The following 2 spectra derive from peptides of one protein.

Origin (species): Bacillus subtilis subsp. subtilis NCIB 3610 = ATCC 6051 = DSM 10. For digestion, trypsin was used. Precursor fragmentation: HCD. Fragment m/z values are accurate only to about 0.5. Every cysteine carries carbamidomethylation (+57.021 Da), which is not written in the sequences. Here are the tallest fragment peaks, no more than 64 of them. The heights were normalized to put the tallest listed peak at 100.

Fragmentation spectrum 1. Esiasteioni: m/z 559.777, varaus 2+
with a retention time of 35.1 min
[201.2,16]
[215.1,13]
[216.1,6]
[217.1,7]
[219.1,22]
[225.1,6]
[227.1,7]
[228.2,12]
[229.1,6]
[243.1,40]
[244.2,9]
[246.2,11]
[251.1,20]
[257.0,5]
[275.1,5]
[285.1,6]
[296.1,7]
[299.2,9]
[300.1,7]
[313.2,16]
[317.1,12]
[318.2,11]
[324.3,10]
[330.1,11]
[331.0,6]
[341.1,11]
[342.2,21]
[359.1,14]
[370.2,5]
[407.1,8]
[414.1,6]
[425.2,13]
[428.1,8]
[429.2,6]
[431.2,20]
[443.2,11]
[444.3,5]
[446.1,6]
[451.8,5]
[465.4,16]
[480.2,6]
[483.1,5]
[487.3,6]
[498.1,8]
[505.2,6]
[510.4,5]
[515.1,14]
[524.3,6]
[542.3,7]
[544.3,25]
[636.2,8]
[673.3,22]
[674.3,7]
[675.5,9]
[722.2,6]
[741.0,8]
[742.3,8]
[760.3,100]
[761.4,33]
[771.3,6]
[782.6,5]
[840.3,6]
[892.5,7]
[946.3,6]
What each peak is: 246.2 y2, 317.1 y3, 431.2 y4, 544.3 y5, 673.3 y6, 760.3 y7, 359.1 b3, 446.1 b4, 228.2 y2-H2O, 299.2 y3-H2O, 742.3 y7-H2O, 341.1 b3-H2O, 428.1 b4-H2O, 674.3 y6 13C, 761.4 y7 13C
Best candidate: DGWSEINAVK [0.99]

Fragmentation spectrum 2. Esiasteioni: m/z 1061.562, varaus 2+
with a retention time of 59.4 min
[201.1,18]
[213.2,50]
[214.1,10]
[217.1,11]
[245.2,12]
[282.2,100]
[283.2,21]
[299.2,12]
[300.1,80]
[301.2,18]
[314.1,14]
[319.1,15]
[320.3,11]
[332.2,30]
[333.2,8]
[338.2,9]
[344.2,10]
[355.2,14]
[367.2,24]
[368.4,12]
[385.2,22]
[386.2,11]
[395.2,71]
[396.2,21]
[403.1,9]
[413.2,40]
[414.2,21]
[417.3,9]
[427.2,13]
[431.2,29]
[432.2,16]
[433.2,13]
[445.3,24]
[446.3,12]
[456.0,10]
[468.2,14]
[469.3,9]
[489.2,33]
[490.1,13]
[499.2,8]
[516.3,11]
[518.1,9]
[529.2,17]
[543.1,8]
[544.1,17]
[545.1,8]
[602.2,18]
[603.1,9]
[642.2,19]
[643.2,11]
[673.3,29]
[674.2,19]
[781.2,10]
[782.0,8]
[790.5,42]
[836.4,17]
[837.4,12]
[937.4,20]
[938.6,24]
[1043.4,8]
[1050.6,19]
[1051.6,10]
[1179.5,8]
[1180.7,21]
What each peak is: 319.1 y3, 489.2 y5, 602.2 y6, 673.3 y7, 836.4 y8, 937.4 y9, 1050.6 y10, 1179.5 y11, 213.2 b2, 300.1 b3, 413.2 b4, 544.1 b5, 282.2 b3-H2O, 395.2 b4-H2O, 385.2 a4, 516.3 a5, 396.2 b4-H2O 13C, 490.1 y5 13C, 545.1 b5 13C, 603.1 y6 13C, 1051.6 y10 13C
Best candidate: IVSLMPSNTEITYALGLGDK [0.99]

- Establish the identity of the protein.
  Uncharacterized ABC transporter substrate-binding lipoprotein YvrC (yvrC, O34805).

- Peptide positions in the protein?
  IVSLMPSNTEITYALGLGDK (60-79), DGWSEINAVK (268-277).

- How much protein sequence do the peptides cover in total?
  30 of its 314 residues (10%).